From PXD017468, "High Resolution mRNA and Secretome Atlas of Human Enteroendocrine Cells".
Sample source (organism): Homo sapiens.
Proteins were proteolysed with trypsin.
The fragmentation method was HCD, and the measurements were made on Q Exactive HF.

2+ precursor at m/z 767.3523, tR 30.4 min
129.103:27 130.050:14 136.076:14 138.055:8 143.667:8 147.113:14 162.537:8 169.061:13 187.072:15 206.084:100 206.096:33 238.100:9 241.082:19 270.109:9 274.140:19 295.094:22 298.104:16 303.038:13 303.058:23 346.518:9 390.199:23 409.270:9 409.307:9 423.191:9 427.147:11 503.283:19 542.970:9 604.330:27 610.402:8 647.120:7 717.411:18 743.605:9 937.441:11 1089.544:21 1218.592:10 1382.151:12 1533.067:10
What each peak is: {"y1-H2O": 129.103, "y1": 147.113, "b2-H2O": 169.061, "b2": 187.072, "b3-H2O": 298.104, "y3": 390.199, "b4-H2O": 427.147, "y4": 503.283, "y5": 604.330, "y6": 717.411, "y9": 1089.544, "y10": 1218.592}
Plausible peptides:
1. EGEEENELTLNEK (high)
PTMs: none
Chemical formula: C62H100N16O29
Theoretical neutral mass: 1532.6842 Da
Mass error: +3.8 ppm
Matched intensity: 35%
Backbone bonds with an ion: 8 of 12
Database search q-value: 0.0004
From protein: Secretogranin-1 (CHGB, P05060)
Position in protein: 548-560
Termini: one end was not made by the enzyme
Residues whose order the peaks leave open: E1-G2, E5-E7, N11-E12